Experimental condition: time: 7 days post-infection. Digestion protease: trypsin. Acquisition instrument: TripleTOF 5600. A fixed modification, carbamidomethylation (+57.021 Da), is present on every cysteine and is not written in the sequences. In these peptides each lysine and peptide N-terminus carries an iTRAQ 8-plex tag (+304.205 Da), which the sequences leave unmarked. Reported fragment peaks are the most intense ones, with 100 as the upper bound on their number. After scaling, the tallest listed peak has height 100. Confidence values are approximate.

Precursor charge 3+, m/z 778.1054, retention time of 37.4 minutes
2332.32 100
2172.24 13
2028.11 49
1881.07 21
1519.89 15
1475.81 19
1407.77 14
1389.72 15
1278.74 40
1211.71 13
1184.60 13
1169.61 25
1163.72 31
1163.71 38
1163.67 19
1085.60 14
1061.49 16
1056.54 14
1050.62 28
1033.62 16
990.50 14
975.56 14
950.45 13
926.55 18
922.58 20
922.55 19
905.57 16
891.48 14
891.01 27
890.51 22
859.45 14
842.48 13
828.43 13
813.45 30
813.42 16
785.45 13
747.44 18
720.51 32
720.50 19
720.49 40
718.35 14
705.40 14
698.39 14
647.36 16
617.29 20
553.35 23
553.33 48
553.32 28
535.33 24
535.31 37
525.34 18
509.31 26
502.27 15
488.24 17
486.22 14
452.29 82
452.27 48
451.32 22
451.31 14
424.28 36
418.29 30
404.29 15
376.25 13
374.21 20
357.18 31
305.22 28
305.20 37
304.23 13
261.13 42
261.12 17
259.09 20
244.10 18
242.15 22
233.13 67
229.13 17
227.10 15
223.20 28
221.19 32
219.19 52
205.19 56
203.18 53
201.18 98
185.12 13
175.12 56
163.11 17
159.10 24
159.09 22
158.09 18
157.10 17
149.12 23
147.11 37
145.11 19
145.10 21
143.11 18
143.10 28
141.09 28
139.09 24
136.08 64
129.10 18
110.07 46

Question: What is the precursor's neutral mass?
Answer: The m/z less the proton mass (1.00728), all multiplied by 3, is 2331.294 Da.

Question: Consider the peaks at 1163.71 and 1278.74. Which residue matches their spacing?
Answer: With a residue mass of 115.03, aspartate (D) matches the gap of 115.03.

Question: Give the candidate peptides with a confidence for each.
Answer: {"FTPYLQDLQSDLKR": "high"}

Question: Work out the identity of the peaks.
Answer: immonium Y = 136.08, y1-NH3 = 158.09, y1 = 175.12, whole tag = 305.22, internal LQD = 357.18, internal PYL = 374.21, a1 = 424.28, b1 = 452.29, internal PYLQ = 502.27, a2 = 525.34, b2-H2O = 535.33, b2 = 553.33, internal PYLQD = 617.29, y3 = 720.50, a4 = 785.45, b4 = 813.45, y12²⁺ = 890.51, y12²⁺ iso1 = 891.01, y5 = 922.55, y6-NH3 = 1033.62, y6 = 1050.62, y7 = 1163.71, b7 = 1169.61, y8 = 1278.74, y10 = 1519.89, y13 = 1881.07, p = 2332.32

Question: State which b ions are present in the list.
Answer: b1, b2, b4 and b7.

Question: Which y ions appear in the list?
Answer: y1, y3, y5, y6, y7, y8, y10, y12 and y13.

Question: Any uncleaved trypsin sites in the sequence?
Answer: Yes, 1: after K13.

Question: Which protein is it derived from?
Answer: SAM domain-containing protein (SAMD9L, A0ABI7WMZ1), residues 1258 to 1271.